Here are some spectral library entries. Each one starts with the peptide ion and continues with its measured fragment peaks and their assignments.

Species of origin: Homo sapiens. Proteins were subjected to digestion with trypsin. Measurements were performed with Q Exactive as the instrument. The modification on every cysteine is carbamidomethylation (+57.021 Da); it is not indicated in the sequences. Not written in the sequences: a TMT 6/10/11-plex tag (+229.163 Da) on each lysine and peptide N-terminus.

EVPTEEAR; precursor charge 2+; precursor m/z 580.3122
1002.486   507
1001.487   265
984.465   98
959.473   57
930.449   92
914.464   143 [b6]
886.470   78 [a6]
801.408   290 [y7]
785.422   273 [b5]
767.411   45 [b5-H2O]
757.431   101 [a5]
702.339   344 [y6]
685.313   132 [y6-NH3]
656.380   174 [b4]
642.310   51
638.369   119 [b4-H2O]
628.384   39 [a4]
612.354   55
593.326   77
531.286   59
528.228   63 [int PTEEA]
515.258   41
504.239   40 [y4]
472.296   67
459.239   49
458.280   739 [b2]
457.192   135 [int PTEE]
433.296   53
430.285   253 [a2]
429.197   39
376.275   55
375.197   171 [y3]
359.212   999 [b1]
340.161   39
331.217   389 [a1]
328.150   106 [int PTE]
310.139   108 [int PTE-H2O]
279.079   55
257.160   68
248.180   44
246.155   709 [y2]
241.081   72
231.097   51 [int TE]
230.170   641 [whole tag]
229.129   162 [y2-NH3]
201.123   74
201.087   46 [int EA]
199.107   94 [int PT]
188.159   143
181.097   95 [int PT-H2O]
176.159   90
175.156   40
175.119   865 [y1]
173.128   183
171.113   62 [int PT-CO]
158.092   381 [y1-NH3]
157.108   46 [y1-H2O]
136.075   67
120.081   38
116.070   167
115.086   132
114.066   89
112.087   133 [imm R-NH3]
110.071   183
P(correct): 99%

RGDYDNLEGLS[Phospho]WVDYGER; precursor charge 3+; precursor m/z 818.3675
2444.911   81
1363.738   86
1292.586   83 [y11-H3PO4]
1163.545   180 [y10-H3PO4]
1035.541   158
993.441   87 [y8-H3PO4]
950.450   154 [b6]
933.424   104 [b6-NH3]
856.496   116
854.494   167
836.408   197 [b5]
743.412   384
738.340   139 [y6]
728.449   214
715.420   137
699.423   466
639.271   174 [y5]
631.398   169
630.333   269
602.370   172
596.793   107 [b8++]
573.308   240
572.395   92
558.318   85 [b3]
555.334   115
541.295   144 [b3-NH3]
532.329   193
524.246   691 [y4]
518.273   110
507.221   92 [y4-NH3]
475.729   222 [b6++]
473.327   318
463.306   80
447.310   83
418.708   564 [b5++]
376.275   603
361.180   108 [y3]
359.212   100
342.129   235
298.139   123
279.663   138 [b3++]
248.180   323
243.670   98
241.081   88
230.170   999 [whole tag]
226.118   84
224.102   93
213.086   136
201.105   125
199.071   89
196.107   100
187.071   108
183.148   81
181.096   124 [y3++]
176.159   91
175.119   314 [y1]
169.096   136
167.081   170
159.091   96 [imm W]
158.092   139 [y1-NH3]
153.102   106
136.075   385 [imm Y]
120.081   363
110.071   97
P(correct): 99%

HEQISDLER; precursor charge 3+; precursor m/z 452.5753
732.387   117 [y6]
679.380   47
624.329   212 [b3]
619.303   439 [y5]
596.335   77 [a3]
592.349   159
574.338   47
550.338   72
532.271   136 [y4]
513.297   73
505.317   331
496.270   481 [b2]
487.306   138
468.275   107 [a2]
463.307   60
448.315   57
447.311   55
417.244   510 [y3]
396.873   95
382.207   46
376.275   935
367.228   829 [b1]
346.699   55
339.233   267 [a1]
337.694   47
316.150   77 [int ISD]
312.668   166 [b3++]
308.159   45
305.201   54
304.161   71 [y2]
298.671   88
287.134   81 [y2-NH3]
269.123   100
257.152   302
248.639   109 [b2++]
248.147   52
244.157   46
243.133   71 [int LE]
240.097   76
234.641   63
230.170   999 [whole tag]
225.123   140 [int LE-H2O]
217.081   44
215.138   55 [int LE-CO]
203.066   71 [int SD]
201.123   96 [int IS]
199.071   74
197.128   418
189.086   70
186.153   57
184.118   188 [b1++]
175.156   84
175.119   511 [y1]
175.071   60 [int SD-CO]
173.149   146
171.076   43
170.120   348
158.092   89 [y1-NH3]
157.060   123
147.076   151
139.050   44
116.070   84
112.087   46 [imm R-NH3]
110.071   67 [imm H]
P(correct): 99%

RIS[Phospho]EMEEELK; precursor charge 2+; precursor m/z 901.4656
1567.818   41
1566.827   38
1549.815   274
1548.820   171
1547.807   134
1546.814   104
1531.789   116
1530.791   43
1364.701   39
1346.673   89
1318.676   51 [y9-H3PO4]
1300.673   56
1233.593   45
1215.582   63 [b8-H3PO4]
1205.592   87 [y8-H3PO4]
1187.584   70
1086.545   46 [b7-H3PO4]
1007.526   63 [y6]
957.505   52 [b6-H3PO4]
929.506   62
861.477   319
852.471   999 [precursor-H3PO4++]
843.959   226
843.468   57
838.474   43
831.465   52
822.457   48
775.410   45
774.917   40
758.459   51
747.442   92 [y4]
697.417   91 [b4-H3PO4]
669.423   53
618.405   56 [y3]
573.344   53
568.375   126 [b3-H3PO4]
499.355   35 [b2]
490.318   40
489.359   173 [y2]
482.328   50 [b2-NH3]
480.318   38
473.328   86
454.334   43
386.271   232 [b1]
376.275   372 [y1]
369.244   108
344.248   240
344.212   53
273.211   38
268.128   39
248.180   57
247.196   54
230.170   838 [whole tag]
186.153   101
181.097   67
175.156   64
175.118   87
173.149   135
171.112   37
167.081   73
155.125   52
136.075   72
120.080   43
110.071   84
P(correct): 99%

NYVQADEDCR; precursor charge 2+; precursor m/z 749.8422
1445.640   32
1344.546   79
1341.556   39
1327.535   32
1326.562   38
1168.443   61
992.412   40 [y8]
920.468   78 [b6]
916.469   33
876.313   33 [y7-NH3]
734.404   90 [b4]
686.464   31
658.361   63
649.391   97
630.367   33
606.347   171 [b3]
579.217   125 [y4]
578.351   83 [a3]
561.324   33
507.277   359 [b2]
487.146   198
479.281   152 [a2]
477.325   80
474.240   88
447.313   104
433.150   39 [y3-NH3]
432.226   31
376.275   206
359.212   51
345.198   121
344.212   342 [b1]
343.254   36
335.149   829 [y2]
333.216   34
331.218   109
318.123   136 [y2-NH3]
316.219   59 [a1]
303.223   119
301.207   54
298.102   30
287.191   50
284.123   41
273.212   62
250.117   30
248.180   82
244.140   59
230.170   999 [whole tag]
229.166   33
227.067   35
212.041   31
210.025   93
203.059   32
199.108   32
186.153   80
175.156   78
175.119   293 [y1]
173.149   170
158.092   141 [y1-NH3]
136.076   43 [imm Y]
133.043   56 [imm C(cam)]
116.070   51
112.087   73 [imm R-NH3]
112.050   70
110.071   96
P(correct): 99%

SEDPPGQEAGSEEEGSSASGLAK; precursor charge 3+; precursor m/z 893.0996
1197.551   27 [b10]
1140.533   50 [b9]
1135.615   27 [y10]
1069.495   81 [b8]
1006.568   70 [y9]
949.548   39 [y8]
940.454   93 [b7]
912.460   19 [a7]
862.515   81 [y7]
812.396   66 [b6]
775.484   117 [y6]
704.447   251 [y5]
658.322   195 [b4]
617.416   218 [y4]
580.270   31 [int PPGQEA]
561.270   999 [b3]
560.395   72 [y3]
560.267   33
543.260   58 [b3-H2O]
535.251   59
526.248   17
509.233   68 [int PPGQE]
489.285   58
481.239   17
470.732   32
463.270   15
456.171   21
447.311   296 [y2]
446.243   87 [b2]
418.249   26 [a2]
415.215   29
412.180   22 [int PGQE]
385.133   21
380.191   57 [int PPGQ]
378.190   29
376.274   281 [y1]
367.124   22
352.196   16
329.664   25
328.113   22
327.129   26
317.201   37 [b1]
309.118   17
298.103   24
289.206   16 [a1]
283.139   54 [int PGQ]
269.160   23
259.092   71 [int EE]
258.108   30 [int QE]
256.092   35
241.081   93 [int EE-H2O]
231.096   16 [int EE-CO]
230.169   227 [whole tag]
228.097   25
217.081   36 [int SE]
213.086   22 [int DP]
199.071   41 [int SE-H2O]
198.086   17
189.086   16 [int SE-CO]
183.076   21
173.149   29
172.108   23
171.075   17
145.060   22 [int GS]
P(correct): 99%